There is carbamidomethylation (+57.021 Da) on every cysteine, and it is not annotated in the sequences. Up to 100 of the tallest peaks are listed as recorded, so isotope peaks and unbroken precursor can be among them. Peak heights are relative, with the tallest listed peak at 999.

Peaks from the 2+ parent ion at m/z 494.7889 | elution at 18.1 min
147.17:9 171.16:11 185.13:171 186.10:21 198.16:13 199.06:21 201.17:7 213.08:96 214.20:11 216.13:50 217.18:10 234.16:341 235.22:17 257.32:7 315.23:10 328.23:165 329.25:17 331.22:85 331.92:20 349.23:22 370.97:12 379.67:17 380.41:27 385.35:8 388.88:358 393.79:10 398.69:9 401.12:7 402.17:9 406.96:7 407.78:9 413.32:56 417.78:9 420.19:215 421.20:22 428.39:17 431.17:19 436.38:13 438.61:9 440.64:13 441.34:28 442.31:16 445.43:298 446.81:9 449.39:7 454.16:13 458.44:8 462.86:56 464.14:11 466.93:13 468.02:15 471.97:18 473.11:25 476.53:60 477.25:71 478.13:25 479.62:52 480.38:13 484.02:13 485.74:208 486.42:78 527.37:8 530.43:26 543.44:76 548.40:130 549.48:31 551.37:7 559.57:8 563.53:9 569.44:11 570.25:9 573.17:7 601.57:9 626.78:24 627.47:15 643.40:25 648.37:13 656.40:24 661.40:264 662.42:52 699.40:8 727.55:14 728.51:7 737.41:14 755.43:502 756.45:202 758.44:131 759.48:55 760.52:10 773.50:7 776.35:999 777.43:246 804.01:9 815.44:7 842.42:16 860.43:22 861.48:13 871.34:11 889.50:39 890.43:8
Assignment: VIDLKGESK
Confidence in the match: almost certain, 99%
PTMs: none
Bonds covered: 6 of 8
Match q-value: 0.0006
Protein: ATP synthase subunit beta, mitochondrial (Tb427.03.1380, Q9GPE9)
Taxon: Trypanosoma brucei
Precursor neutral mass: 987.563 Da
Peak assignments:
mz,ion
185.13,a(2)
213.08,b(2)
216.13,y(2)-H2O
234.16,y(2)
328.23,b(3)
331.22,y(6)^2
388.88,y(7)^2
413.32,a(4)
420.19,y(4)
421.20,y(4) iso1
441.34,b(4)
445.43,y(8)^2
485.74,prec-H2O^2
530.43,y(5)-H2O
548.40,y(5)
549.48,y(5) iso1
643.40,y(6)-H2O
661.40,y(6)
662.42,y(6) iso1
755.43,b(7)
756.45,b(7) iso1
758.44,y(7)-H2O
776.35,y(7)
777.43,y(7) iso1
889.50,y(8)
890.43,y(8) iso1

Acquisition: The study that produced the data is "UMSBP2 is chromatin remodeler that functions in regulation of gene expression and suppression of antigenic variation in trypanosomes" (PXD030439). Species: Trypanosoma brucei. Recorded for this sample: material: cell lysate; treatment: affinity pull-down with TbUMSBP2 bait; extract: high-salt eluate, SDS-PAGE gel band, tryptic digest. Digestion: trypsin. Note that the data were acquired on LTQ Orbitrap with CID fragmentation. Fragment masses are of low resolution, good to about 0.5 m/z.